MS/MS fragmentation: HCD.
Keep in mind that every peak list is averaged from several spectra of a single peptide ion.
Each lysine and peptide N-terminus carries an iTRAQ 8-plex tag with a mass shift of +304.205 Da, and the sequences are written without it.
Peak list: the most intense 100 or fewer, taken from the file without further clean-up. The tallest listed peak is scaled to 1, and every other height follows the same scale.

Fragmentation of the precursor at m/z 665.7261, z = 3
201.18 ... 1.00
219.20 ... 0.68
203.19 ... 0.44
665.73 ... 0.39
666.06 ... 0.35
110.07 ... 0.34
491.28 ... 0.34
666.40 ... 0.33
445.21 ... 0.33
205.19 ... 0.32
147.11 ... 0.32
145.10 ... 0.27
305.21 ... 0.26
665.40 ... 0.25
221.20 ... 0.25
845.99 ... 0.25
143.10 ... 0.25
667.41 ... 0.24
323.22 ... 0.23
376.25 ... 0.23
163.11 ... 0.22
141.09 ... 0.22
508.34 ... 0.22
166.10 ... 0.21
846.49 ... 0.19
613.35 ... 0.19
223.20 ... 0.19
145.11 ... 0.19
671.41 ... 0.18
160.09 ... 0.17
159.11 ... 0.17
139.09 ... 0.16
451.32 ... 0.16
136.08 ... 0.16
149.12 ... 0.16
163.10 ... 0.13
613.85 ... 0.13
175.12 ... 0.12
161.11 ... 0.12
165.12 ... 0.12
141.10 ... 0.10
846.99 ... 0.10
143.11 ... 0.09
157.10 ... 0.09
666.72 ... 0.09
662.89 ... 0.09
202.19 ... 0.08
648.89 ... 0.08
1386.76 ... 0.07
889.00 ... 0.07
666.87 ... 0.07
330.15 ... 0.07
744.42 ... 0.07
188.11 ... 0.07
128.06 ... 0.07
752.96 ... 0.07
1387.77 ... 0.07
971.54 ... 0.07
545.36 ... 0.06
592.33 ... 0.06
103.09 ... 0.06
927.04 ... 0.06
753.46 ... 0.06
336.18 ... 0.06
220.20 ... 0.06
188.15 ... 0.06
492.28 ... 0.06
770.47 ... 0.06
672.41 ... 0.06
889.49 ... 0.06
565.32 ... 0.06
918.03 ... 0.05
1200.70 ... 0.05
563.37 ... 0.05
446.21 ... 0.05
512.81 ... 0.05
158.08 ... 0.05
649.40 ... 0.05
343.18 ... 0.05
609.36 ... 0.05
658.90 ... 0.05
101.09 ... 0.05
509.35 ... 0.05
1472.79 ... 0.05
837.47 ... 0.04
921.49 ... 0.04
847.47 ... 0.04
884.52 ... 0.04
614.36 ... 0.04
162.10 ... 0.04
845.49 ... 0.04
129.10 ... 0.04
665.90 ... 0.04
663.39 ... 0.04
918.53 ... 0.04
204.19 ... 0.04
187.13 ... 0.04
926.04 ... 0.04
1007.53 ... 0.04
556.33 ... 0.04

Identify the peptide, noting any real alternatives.
ADTKSNVYGK
Confidence: confident, 99%

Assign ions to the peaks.
136.08: imm. Y | 305.21: whole tag | 376.25: b(1) | 451.32: y(1) | 491.28: b(2) | 492.28: b(2) M+1 | 508.34: y(2) | 509.35: y(2) M+1 | 512.81: b(4)^2 | 556.33: b(5)^2 | 592.33: b(3) | 613.35: b(6)^2 | 613.85: b(6)^2 M+1 | 614.36: b(6)^2 M+2 | 662.89: b(7)^2 | 663.39: b(7)^2 M+1 | 665.73: precursor^3 | 666.06: precursor^3 M+1 | 666.40: precursor^3 M+2 | 671.41: y(3) | 672.41: y(3) M+1 | 744.42: b(8)^2 | 752.96: y(8)^2 | 753.46: y(8)^2 M+1 | 770.47: y(4) | 884.52: y(5) | 971.54: y(6)

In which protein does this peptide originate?
Outer membrane protein A (ompA, P0A910), residues 125 to 134.

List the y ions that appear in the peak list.
y1, y2, y3, y4, y5, y6 and y8.